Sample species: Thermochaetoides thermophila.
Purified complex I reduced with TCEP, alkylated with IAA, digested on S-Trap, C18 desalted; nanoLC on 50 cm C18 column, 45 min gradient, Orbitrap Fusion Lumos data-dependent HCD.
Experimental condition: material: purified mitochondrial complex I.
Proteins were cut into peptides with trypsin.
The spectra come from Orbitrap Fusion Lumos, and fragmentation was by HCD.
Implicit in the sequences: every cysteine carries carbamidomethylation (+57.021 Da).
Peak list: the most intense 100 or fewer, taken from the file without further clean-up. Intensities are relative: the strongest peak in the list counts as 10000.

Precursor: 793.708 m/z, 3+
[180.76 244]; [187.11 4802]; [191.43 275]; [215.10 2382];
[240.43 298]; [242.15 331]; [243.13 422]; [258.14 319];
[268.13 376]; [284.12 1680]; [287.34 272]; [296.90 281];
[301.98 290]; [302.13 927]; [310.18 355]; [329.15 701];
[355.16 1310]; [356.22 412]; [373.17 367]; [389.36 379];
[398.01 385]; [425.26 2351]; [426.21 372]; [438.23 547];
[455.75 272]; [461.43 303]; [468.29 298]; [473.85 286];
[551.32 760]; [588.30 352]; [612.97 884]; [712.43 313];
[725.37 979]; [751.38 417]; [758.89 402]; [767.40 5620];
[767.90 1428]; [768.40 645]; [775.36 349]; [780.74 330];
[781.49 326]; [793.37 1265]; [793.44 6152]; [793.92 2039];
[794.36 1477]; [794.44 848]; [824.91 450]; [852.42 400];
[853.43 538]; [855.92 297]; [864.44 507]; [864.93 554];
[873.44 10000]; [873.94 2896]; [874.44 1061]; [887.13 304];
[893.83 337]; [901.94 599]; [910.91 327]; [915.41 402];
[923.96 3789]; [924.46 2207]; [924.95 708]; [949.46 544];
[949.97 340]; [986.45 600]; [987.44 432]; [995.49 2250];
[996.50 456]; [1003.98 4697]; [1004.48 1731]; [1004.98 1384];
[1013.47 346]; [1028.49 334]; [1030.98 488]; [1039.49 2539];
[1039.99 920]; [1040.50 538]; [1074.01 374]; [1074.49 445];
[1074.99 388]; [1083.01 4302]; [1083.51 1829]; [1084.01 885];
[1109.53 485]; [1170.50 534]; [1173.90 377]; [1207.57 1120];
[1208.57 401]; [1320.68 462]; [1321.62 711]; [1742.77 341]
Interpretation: DVSACTPDGRLPDAAQGQDHLR
Conf.: high
Other candidates: nothing close
Modifications: only the fixed ones; Monoisotopic mass: 2378.1033 Da; Taxon: Chaetomium thermophilum; Residues the ladder does not order: D1-V2, G9-L11, P12-A15, G17-D19, H20-R22
Assigned peaks:
187.11	a2
215.10	b2
258.14	int VSA
284.12	b3-H2O
302.13	b3
355.16	b4-H2O
373.17	b4
425.26	y3
426.21	int PDGR
725.37	y6
758.89	y14-NH3++
767.40	y14++
767.90	y14++ 13C
768.40	y14++ 13C2
824.91	y15++
853.43	y7
864.93	y16-NH3++
873.44	y16++
873.94	y16++ 13C
874.44	y16++ 13C2
923.96	y17++
924.46	y17++ 13C
1003.98	y18++
1004.48	y18++ 13C
1004.98	y18++ 13C2
1030.98	y19-NH3++
1039.49	y19++
1039.99	y19++ 13C
1040.50	y19++ 13C2
1074.01	y20-H2O++
1074.49	y20-NH3++
1074.99	y20-NH3++ 13C
1083.01	y20++
1083.51	y20++ 13C
1084.01	y20++ 13C2
1207.57	y11
1208.57	y11 13C